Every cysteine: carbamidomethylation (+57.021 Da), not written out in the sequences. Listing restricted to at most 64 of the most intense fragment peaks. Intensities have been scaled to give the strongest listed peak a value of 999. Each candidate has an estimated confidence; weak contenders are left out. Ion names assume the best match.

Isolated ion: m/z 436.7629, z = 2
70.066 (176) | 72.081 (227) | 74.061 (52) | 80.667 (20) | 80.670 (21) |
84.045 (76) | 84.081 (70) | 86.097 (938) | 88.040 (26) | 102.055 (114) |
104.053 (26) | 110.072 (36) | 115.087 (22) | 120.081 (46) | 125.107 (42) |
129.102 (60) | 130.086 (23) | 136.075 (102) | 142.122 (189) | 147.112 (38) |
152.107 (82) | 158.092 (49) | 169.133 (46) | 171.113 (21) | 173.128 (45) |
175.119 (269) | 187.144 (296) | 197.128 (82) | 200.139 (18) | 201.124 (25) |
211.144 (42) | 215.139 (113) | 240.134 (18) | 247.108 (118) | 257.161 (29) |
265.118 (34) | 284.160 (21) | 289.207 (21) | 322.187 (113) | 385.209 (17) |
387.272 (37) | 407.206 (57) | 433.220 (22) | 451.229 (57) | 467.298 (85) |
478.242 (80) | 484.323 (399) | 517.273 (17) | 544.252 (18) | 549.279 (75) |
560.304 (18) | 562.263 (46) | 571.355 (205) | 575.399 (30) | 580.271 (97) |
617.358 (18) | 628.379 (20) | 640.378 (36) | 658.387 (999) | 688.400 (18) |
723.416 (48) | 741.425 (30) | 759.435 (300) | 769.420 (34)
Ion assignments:
175.12  y1 +R
387.27  y3 +LV
484.32  y4 +P
571.36  y5 +S
658.39  y6 +S
759.44  y7 +T
215.14  b2 +LT
158.09  y1-17
257.16  y2-17
467.30  y4-17
640.38  y6-18
741.43  y7-18
197.13  b2-18
284.16  b3-18
187.14  a2
211.14  int(PL)
385.21  int(SSPL)
70.07  imm(P)
72.08  imm(V)
74.06  imm(T)
86.10  imm(L/I)
Putative peptide: LTSSPLVR [0.99]
Formula: C38H69N11O12 | Calculated mass: 871.5127 Da | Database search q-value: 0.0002 | Neutral mass: 871.511 Da | Order taken from the database: L6-V7

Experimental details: Derived from Schistosoma mansoni. Recorded for this sample: material: esophageal fragment of adult worm; time: adult, 45 days after mouse infection. The proteins underwent trypsin digestion. The peptides were measured on Q Exactive HF.